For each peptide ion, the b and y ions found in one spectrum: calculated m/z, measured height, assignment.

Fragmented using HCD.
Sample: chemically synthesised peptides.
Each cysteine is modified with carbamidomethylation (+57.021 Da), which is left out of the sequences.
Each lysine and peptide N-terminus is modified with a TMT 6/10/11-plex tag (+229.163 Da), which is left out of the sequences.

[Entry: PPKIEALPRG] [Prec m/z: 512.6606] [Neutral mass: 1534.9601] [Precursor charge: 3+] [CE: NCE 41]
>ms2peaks
mass=232.140; relInt=2; assignment=y2
mass=327.223; relInt=3; assignment=b1
mass=329.193; relInt=20; assignment=y3
mass=391.270; relInt=23; assignment=b3 2+
mass=442.277; relInt=7; assignment=y4
mass=447.812; relInt=10; assignment=b4 2+
mass=512.334; relInt=100; assignment=b5 2+
mass=513.314; relInt=63; assignment=y5
mass=547.852; relInt=65; assignment=b6 2+
mass=556.853; relInt=6; assignment=y8 2+
mass=604.394; relInt=23; assignment=b7 2+
mass=605.379; relInt=44; assignment=y9 2+
mass=642.357; relInt=17; assignment=y6
mass=652.921; relInt=3; assignment=b8 2+
mass=755.441; relInt=22; assignment=y7
mass=1023.660; relInt=6; assignment=b5
mass=1094.697; relInt=2; assignment=b6
mass=1112.699; relInt=5; assignment=y8
mass=1209.752; relInt=49; assignment=y9

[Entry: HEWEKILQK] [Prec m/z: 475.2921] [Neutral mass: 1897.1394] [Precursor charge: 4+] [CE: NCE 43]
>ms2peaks
mass=184.118; relInt=11; assignment=b1 2+
mass=248.639; relInt=15; assignment=b2 2+
mass=341.679; relInt=33; assignment=b3 2+
mass=367.229; relInt=95; assignment=b1
mass=376.276; relInt=77; assignment=y1
mass=390.222; relInt=37; assignment=b5 3+
mass=406.200; relInt=36; assignment=b4 2+
mass=496.272; relInt=100; assignment=b2
mass=504.334; relInt=82; assignment=y2
mass=544.384; relInt=14; assignment=y5 2+
mass=584.829; relInt=59; assignment=b5 2+
mass=608.905; relInt=7; assignment=y6 2+
mass=617.418; relInt=37; assignment=y3
mass=641.371; relInt=4; assignment=b6 2+
mass=682.351; relInt=23; assignment=b3
mass=730.502; relInt=6; assignment=y4
mass=811.394; relInt=12; assignment=b4

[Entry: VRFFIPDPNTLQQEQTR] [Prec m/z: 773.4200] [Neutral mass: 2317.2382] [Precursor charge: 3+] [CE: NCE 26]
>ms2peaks
mass=175.119; relInt=5; assignment=y1
mass=243.174; relInt=2; assignment=b2 2+
mass=276.167; relInt=2; assignment=y2
mass=316.708; relInt=2; assignment=b3 2+
mass=390.242; relInt=7; assignment=b4 2+
mass=404.225; relInt=5; assignment=y3
mass=446.784; relInt=10; assignment=b5 2+
mass=485.340; relInt=1; assignment=b2
mass=495.310; relInt=5; assignment=b6 2+
mass=533.268; relInt=5; assignment=y4
mass=552.824; relInt=100; assignment=b7 2+
mass=601.350; relInt=3; assignment=b8 2+
mass=607.810; relInt=6; assignment=y10 2+
mass=658.372; relInt=8; assignment=b9 2+
mass=661.326; relInt=9; assignment=y5
mass=708.896; relInt=6; assignment=b10 2+
mass=713.850; relInt=2; assignment=y12 2+
mass=765.438; relInt=3; assignment=b11 2+
mass=779.477; relInt=4; assignment=b4
mass=789.385; relInt=15; assignment=y6
mass=829.467; relInt=2; assignment=b12 2+
mass=892.561; relInt=9; assignment=b5
mass=902.469; relInt=9; assignment=y7
mass=1003.517; relInt=7; assignment=y8
mass=1104.640; relInt=13; assignment=b7
mass=1117.560; relInt=4; assignment=y9
mass=1214.612; relInt=35; assignment=y10
mass=1329.639; relInt=1; assignment=y11
mass=1426.692; relInt=2; assignment=y12

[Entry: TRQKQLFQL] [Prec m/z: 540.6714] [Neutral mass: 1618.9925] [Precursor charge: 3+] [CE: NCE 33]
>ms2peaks
mass=132.102; relInt=5; assignment=y1
mass=260.160; relInt=5; assignment=y2
mass=503.318; relInt=100; assignment=y6 2+
mass=607.393; relInt=10; assignment=b6 2+
mass=680.927; relInt=10; assignment=b7 2+
mass=744.956; relInt=5; assignment=b8 2+

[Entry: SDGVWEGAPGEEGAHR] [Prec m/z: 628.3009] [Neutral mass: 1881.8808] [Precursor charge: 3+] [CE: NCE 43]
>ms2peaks
mass=175.119; relInt=31; assignment=y1
mass=317.202; relInt=5; assignment=b1
mass=383.215; relInt=3; assignment=y3
mass=426.702; relInt=13; assignment=y8 2+
mass=432.229; relInt=24; assignment=b2
mass=440.236; relInt=28; assignment=y4
mass=489.251; relInt=44; assignment=b3
mass=569.279; relInt=18; assignment=y5
mass=588.319; relInt=100; assignment=b4
mass=698.322; relInt=8; assignment=y6
mass=755.343; relInt=39; assignment=y7
mass=774.398; relInt=41; assignment=b5
mass=852.396; relInt=52; assignment=y8
mass=903.441; relInt=9; assignment=b6
mass=923.433; relInt=2; assignment=y9
mass=960.462; relInt=23; assignment=b7
mass=980.454; relInt=13; assignment=y10
mass=1031.500; relInt=3; assignment=b8
mass=1109.497; relInt=2; assignment=y11

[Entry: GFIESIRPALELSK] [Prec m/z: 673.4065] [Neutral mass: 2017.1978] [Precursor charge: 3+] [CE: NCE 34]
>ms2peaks
mass=287.192; relInt=14; assignment=b1
mass=376.276; relInt=18; assignment=y1
mass=434.260; relInt=19; assignment=b2
mass=463.308; relInt=37; assignment=y2
mass=493.808; relInt=14; assignment=y7 2+
mass=516.806; relInt=100; assignment=b7 2+
mass=547.344; relInt=15; assignment=b3
mass=571.858; relInt=5; assignment=y8 2+
mass=576.392; relInt=43; assignment=y3
mass=600.851; relInt=3; assignment=b9 2+
mass=628.400; relInt=6; assignment=y9 2+
mass=657.393; relInt=6; assignment=b10 2+
mass=671.916; relInt=73; assignment=y10 2+
mass=676.387; relInt=45; assignment=b4
mass=705.434; relInt=29; assignment=y4
mass=721.914; relInt=31; assignment=b11 2+
mass=736.438; relInt=17; assignment=y11 2+
mass=763.419; relInt=24; assignment=b5
mass=778.456; relInt=4; assignment=b12 2+
mass=792.980; relInt=14; assignment=y12 2+
mass=818.518; relInt=11; assignment=y5
mass=821.972; relInt=6; assignment=b13 2+
mass=866.514; relInt=11; assignment=y13 2+
mass=876.503; relInt=11; assignment=b6
mass=889.556; relInt=5; assignment=y6
mass=986.608; relInt=56; assignment=y7

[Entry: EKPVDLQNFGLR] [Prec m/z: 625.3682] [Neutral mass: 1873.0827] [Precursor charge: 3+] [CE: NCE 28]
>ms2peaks
mass=175.119; relInt=10; assignment=y1
mass=358.739; relInt=26; assignment=b2 2+
mass=359.213; relInt=4; assignment=b1
mass=456.800; relInt=10; assignment=b4 2+
mass=514.313; relInt=100; assignment=b5 2+
mass=570.855; relInt=7; assignment=b6 2+
mass=579.817; relInt=4; assignment=y10 2+
mass=606.336; relInt=4; assignment=y5
mass=634.884; relInt=16; assignment=b7 2+
mass=691.906; relInt=10; assignment=b8 2+
mass=734.394; relInt=4; assignment=y6
mass=758.446; relInt=10; assignment=y11 2+
mass=765.440; relInt=5; assignment=b9 2+
mass=793.951; relInt=16; assignment=b10 2+
mass=847.478; relInt=33; assignment=y7
mass=850.493; relInt=11; assignment=b11 2+
mass=962.505; relInt=5; assignment=y8

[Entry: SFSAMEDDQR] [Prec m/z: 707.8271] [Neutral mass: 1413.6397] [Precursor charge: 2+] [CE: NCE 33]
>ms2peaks
mass=175.119; relInt=18; assignment=y1
mass=303.178; relInt=100; assignment=y2
mass=317.202; relInt=11; assignment=b1
mass=418.204; relInt=19; assignment=y3
mass=533.231; relInt=4; assignment=y4
mass=551.303; relInt=6; assignment=b3
mass=622.340; relInt=17; assignment=b4
mass=753.380; relInt=14; assignment=b5
mass=882.423; relInt=11; assignment=b6
mass=951.384; relInt=4; assignment=y8
mass=997.450; relInt=22; assignment=b7
mass=1098.452; relInt=10; assignment=y9
mass=1112.477; relInt=51; assignment=b8
mass=1240.535; relInt=4; assignment=b9

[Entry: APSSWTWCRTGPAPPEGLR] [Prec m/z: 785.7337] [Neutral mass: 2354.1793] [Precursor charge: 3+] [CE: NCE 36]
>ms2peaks
mass=175.119; relInt=58; assignment=y1
mass=288.203; relInt=3; assignment=y2
mass=301.207; relInt=66; assignment=b1
mass=334.690; relInt=9; assignment=y6 2+
mass=345.224; relInt=39; assignment=y3
mass=398.260; relInt=4; assignment=b2
mass=485.292; relInt=5; assignment=b3
mass=571.320; relInt=9; assignment=y5
mass=572.324; relInt=18; assignment=b4
mass=575.820; relInt=4; assignment=y11 2+
mass=655.835; relInt=3; assignment=y12 2+
mass=668.373; relInt=37; assignment=y6
mass=681.335; relInt=12; assignment=b9 2+
mass=739.410; relInt=4; assignment=y7
mass=748.875; relInt=5; assignment=y13 2+
mass=758.403; relInt=19; assignment=b5
mass=760.369; relInt=12; assignment=b11 2+
mass=799.399; relInt=5; assignment=y14 2+
mass=808.896; relInt=5; assignment=b12 2+
mass=836.462; relInt=19; assignment=y8
mass=844.414; relInt=47; assignment=b13 2+
mass=859.451; relInt=25; assignment=b6
mass=892.438; relInt=6; assignment=y15 2+
mass=892.941; relInt=7; assignment=b14 2+
mass=893.484; relInt=31; assignment=y9
mass=935.954; relInt=5; assignment=y16 2+
mass=979.471; relInt=8; assignment=y17 2+
mass=994.532; relInt=30; assignment=y10
mass=1005.988; relInt=26; assignment=b16 2+
mass=1027.997; relInt=100; assignment=y18 2+
mass=1034.499; relInt=17; assignment=b17 2+
mass=1045.530; relInt=11; assignment=b7
mass=1091.041; relInt=21; assignment=b18 2+
mass=1205.561; relInt=4; assignment=b8

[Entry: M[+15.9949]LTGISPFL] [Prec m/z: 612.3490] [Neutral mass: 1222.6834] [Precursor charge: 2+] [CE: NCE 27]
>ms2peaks
mass=132.102; relInt=2; assignment=y1
mass=279.170; relInt=14; assignment=y2
mass=376.223; relInt=75; assignment=y3
mass=463.255; relInt=18; assignment=y4
mass=490.290; relInt=2; assignment=b2
mass=591.337; relInt=6; assignment=b3
mass=648.359; relInt=8; assignment=b4
mass=761.443; relInt=35; assignment=b5
mass=848.475; relInt=100; assignment=b6
mass=1092.596; relInt=6; assignment=b8